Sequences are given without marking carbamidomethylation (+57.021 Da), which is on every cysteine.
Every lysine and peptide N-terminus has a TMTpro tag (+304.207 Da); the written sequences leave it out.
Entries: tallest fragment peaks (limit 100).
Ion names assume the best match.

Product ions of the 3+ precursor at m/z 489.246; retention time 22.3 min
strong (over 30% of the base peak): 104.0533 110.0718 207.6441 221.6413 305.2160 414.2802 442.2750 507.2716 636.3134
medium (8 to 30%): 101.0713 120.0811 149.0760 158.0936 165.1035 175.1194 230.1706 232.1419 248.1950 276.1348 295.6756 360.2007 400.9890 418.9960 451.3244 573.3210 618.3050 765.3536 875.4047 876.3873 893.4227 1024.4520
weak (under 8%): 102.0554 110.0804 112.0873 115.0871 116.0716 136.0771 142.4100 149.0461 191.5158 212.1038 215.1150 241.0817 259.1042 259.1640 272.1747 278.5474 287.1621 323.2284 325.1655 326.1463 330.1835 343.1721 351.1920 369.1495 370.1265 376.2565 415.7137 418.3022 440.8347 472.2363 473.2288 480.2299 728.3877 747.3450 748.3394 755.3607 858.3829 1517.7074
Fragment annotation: {"y1 +R": 175.1194, "y2 +G": 232.1419, "y3 +Q": 360.2007, "y4 +F": 507.2716, "y5 +E": 636.3134, "y6 +E": 765.3536, "y7 +Q": 893.4227, "y8 +M": 1024.4520, "b1 +H": 442.2750, "b1^2": 221.6413, "b2 +M": 573.3210, "b2^2": 287.1621, "b3^2 +Q": 351.1920, "b4^2 +E": 415.7137, "b5^2 +E": 480.2299, "y1-17": 158.0936, "y2-17": 215.1150, "y3-17": 343.1721, "y5-18": 618.3050, "y6-18": 747.3450, "y7-18": 875.4047, "y7-17": 876.3873, "a1": 414.2802, "int(FQ)": 276.1348, "Imm-Q": 101.0713, "Imm-E": 102.0554, "Imm-M": 104.0533, "Imm-H": 110.0718, "Imm-R-17": 112.0873, "Imm-F": 120.0811, "tag ion": 305.2160}
Peptide: HMQEEFQGR
Assignment confidence: confident, 99%
Modifications: only the fixed ones
Formula: C56[13C]7H97N17[15N]2O19S
Monoisotopic mass: 1464.7104 Da
Share of listed intensity explained: 70%
Backbone bonds with an ion: 8 of 8
Protein's organism: Mus musculus
Measured neutral mass: 1464.716 Da
Stretches of unproven order: none

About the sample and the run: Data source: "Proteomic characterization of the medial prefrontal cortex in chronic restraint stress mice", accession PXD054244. The sample analysed here came from Mus musculus. Recorded for this sample: material: medial prefrontal cortex. The proteins were cleaved with trypsin. The experiment used Orbitrap Fusion Lumos as its mass spectrometer.